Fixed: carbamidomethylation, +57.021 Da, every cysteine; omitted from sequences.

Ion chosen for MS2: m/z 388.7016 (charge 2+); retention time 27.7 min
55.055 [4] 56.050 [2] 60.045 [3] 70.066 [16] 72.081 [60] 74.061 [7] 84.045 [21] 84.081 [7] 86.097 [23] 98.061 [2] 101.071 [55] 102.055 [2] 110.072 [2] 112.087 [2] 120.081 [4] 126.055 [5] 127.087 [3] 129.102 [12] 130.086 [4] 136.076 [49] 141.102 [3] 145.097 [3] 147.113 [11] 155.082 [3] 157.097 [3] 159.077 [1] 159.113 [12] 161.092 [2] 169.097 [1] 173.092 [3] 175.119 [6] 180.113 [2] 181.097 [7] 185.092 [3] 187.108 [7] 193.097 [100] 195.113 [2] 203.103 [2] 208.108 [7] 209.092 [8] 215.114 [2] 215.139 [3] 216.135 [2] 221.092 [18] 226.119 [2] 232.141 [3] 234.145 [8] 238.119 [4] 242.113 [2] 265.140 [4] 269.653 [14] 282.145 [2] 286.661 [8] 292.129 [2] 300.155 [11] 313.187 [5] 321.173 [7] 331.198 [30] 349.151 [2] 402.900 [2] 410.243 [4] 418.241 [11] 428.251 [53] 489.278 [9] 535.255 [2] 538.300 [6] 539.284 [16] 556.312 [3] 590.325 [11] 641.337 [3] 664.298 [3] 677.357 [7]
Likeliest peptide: GYQPPSK (99%)
Molecular formula: C35H53N9O11; Theoretical neutral mass: 775.3865 Da; Bond coverage: 5 of 6; From protein: Putative gag-pol protein (gag-pol, A0A346I7J8); Residues whose order the peaks leave open: G1-Y2
Fragment annotation: 147.113 [y1], 234.145 [y2], 331.198 [y3], 428.251 [y4], 556.312 [y5], 221.092 [b2], 349.151 [b3], 129.102 [y1-H2O], 130.086 [y1-NH3], 216.135 [y2-H2O], 313.187 [y3-H2O], 410.243 [y4-H2O], 538.300 [y5-H2O], 539.284 [y5-NH3], 269.653 [y5-H2O²⁺], 193.097 [a2], 157.097 [internal PS-CO], 185.092 [internal PS], 195.113 [internal PP], 226.119 [internal QP], 282.145 [internal PPS], 292.129 [internal YQ], 60.045 [imm S], 70.066 [imm P], 84.045 [imm Q-NH3], 84.081 [imm K-NH3], 101.071 [imm Q], 136.076 [imm Y]

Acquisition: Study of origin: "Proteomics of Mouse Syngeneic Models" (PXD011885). The sample analysed here came from Mus musculus. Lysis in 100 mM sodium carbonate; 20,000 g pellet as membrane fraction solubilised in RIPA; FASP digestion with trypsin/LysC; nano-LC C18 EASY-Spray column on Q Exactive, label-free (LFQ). Experimental condition: strain: 4T1; tumor type: breast cancer; extract: membrane-enriched fraction. Peptides were generated by digestion with trypsin. Mass spectrometer Q Exactive, fragmentation HCD.